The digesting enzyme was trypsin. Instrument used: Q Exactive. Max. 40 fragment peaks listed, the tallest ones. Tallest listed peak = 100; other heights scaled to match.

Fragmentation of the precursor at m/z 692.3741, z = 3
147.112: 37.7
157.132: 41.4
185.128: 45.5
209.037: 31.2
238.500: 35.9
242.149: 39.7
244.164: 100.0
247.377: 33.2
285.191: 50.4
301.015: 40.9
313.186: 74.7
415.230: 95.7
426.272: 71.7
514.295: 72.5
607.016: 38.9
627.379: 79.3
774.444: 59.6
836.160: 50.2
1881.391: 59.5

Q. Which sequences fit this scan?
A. LAGAILAETEGQFFLVGNPK, very strong, 99%

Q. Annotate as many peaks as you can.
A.
147.112 → y1
244.164 → y2
415.230 → y4
514.295 → y5
627.379 → y6
774.444 → y7
185.128 → b2
242.149 → b3
313.186 → b4
426.272 → b5
157.132 → a2
285.191 → a4